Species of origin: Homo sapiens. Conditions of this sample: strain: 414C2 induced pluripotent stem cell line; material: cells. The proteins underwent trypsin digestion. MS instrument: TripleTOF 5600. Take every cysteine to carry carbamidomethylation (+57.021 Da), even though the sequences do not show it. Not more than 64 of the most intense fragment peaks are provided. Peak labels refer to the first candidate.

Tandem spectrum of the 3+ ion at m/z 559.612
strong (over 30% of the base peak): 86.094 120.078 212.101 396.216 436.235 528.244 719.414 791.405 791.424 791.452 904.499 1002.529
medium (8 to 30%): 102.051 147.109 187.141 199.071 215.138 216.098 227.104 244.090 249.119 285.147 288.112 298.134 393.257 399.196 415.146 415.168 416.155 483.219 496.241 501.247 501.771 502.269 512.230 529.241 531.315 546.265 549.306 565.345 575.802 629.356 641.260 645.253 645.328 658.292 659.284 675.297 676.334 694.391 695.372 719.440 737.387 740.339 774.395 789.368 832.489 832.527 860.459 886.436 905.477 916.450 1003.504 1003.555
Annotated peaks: 86.094 imm L/I, 120.078 imm F, 216.098 a2, 244.090 b2, 393.257 y3, 396.216 y7^2, 501.771 y9^2, 528.244 b5, 565.345 y5, 645.328 int(PEATFV), 658.292 b6-17, 675.297 b6, 774.395 y7-17, 791.424 y7, 905.477 y8, 1002.529 y9
Likeliest peptide: NEGNIFPNPEATFVK, probability 99%
Modified residues: none
Elemental formula: C76H113N19O24
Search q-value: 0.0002
Protein's organism: Homo sapiens
Measured neutral mass: 1675.814 Da
Residues whose order the peaks leave open: N1-E2, G3-I5, P9-E10, A11-T12, F13-K15